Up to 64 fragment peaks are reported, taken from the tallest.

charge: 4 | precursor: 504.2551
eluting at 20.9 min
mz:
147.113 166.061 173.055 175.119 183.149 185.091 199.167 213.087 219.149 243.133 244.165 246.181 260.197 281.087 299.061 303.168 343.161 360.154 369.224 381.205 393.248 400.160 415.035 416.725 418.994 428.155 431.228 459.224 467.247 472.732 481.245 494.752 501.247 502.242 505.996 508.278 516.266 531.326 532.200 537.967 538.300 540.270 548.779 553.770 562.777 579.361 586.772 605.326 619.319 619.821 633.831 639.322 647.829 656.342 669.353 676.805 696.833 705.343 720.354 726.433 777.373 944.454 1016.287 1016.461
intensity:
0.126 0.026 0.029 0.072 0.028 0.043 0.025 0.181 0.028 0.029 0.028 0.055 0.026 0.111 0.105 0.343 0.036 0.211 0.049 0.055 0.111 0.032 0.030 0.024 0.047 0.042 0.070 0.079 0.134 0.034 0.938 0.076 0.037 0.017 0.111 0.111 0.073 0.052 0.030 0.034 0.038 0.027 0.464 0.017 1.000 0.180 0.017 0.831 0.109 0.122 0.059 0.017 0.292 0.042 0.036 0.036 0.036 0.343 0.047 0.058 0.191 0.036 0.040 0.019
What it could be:
#1 RVYADRAEYLGDPDFVK 0.98
PTMs: none; Formula: C91H136N24O28; Taxon: Caulobacter vibrioides; Measured neutral mass: 2012.991 Da; Order taken from the database: R1-R6
Ions assigned:
562.777  b9^2+
481.245  b8^2+
605.326  y5
705.343  b12^2+
303.168  y5^2+
647.829  b11^2+
360.154  internal PDF
777.373  y7
213.087  internal DP
147.113  y1
619.821  b10^2+ M+1
508.278  y4
393.248  y3
619.319  b10^2+
459.224  internal PDFV
381.205  b6^2+
246.181  y2
720.354  y6
185.091  internal DP-CO
944.454  b8-NH3
696.833  b12-NH3^2+
472.732  b8-NH3^2+
173.055  internal GD
416.725  b7^2+
553.770  b9-H2O^2+
639.322  b11-NH3^2+

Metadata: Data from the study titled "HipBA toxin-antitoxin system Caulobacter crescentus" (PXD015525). Species sampled: Caulobacter vibrioides NA1000. Experimental condition: strain: NA1000; material: cells; genotype: wild type; time: exponential phase; medium: PYE; extract: SCX fraction, IMAC phosphopeptide enrichment. Proteins were subjected to digestion with trypsin. Fragmentation was carried out by HCD, with Q Exactive as the instrument.